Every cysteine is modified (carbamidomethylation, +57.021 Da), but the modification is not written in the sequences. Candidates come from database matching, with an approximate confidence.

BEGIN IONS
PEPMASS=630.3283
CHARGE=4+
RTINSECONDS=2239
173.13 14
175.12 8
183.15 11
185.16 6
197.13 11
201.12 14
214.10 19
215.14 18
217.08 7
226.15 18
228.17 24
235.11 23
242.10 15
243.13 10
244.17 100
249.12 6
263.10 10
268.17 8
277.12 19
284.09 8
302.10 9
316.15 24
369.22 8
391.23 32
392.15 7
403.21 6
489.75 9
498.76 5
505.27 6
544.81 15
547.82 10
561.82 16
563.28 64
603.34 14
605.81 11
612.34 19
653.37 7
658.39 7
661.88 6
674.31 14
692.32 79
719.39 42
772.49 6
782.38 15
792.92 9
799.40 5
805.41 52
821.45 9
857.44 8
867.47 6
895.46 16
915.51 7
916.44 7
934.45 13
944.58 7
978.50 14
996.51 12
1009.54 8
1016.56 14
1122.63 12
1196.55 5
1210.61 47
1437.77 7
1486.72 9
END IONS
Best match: VKPIRDENGITVDFEIEGDFPK (confidence 0.99)
Formula: C113H176N28O37; Precursor error: +3.6 ppm; Share of listed intensity explained: 72%; Cleavages seen: 12 of 21; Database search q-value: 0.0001; Protein match: Formate acetyltransferase (pflB, C7G8N9); Protein positions: 553-574; Organism: Roseburia intestinalis; Neutral mass: 2517.284 Da; Residues whose order the peaks leave open: V1-K2, P3-G9, G18-D19, P21-K22
Peak annotations: 244.17 = y2, 391.23 = y3, 563.28 = y5, 692.32 = y6, 805.41 = y7, 403.21 = y7++, 934.45 = y8, 1196.55 = y10, 228.17 = b2, 1009.54 = b9, 505.27 = b9++, 1122.63 = b10, 561.82 = b10++, 612.34 = b11++, 661.88 = b12++, 1437.77 = b13, 719.39 = b13++, 792.92 = b14++, 857.44 = b15++, 978.50 = b17++, 226.15 = y2-H2O, 674.31 = y6-H2O, 916.44 = y8-H2O, 821.45 = b7-NH3, 603.34 = b11-H2O++, 173.13 = internal TV-CO, 197.13 = internal IT-H2O, 201.12 = internal TV, 215.14 = internal IT, 235.11 = internal DF-CO, 243.13 = internal EI, 249.12 = internal FE-CO, 263.10 = internal DF, 277.12 = internal FE, 284.09 = internal EGD-H2O, 302.10 = internal EGD, 316.15 = internal TVD, 392.15 = internal DFE

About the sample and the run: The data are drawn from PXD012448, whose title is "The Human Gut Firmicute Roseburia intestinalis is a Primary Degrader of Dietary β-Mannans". The analysed material came from Roseburia intestinalis L1-82. Sample details: strain: L1-82; genome: PRJNA30005; medium: YCFA with 0.5% glucose; time: mid-exponential phase. The peptides result from digestion with trypsin. The instrument was Q Exactive, and the fragmentation method was HCD.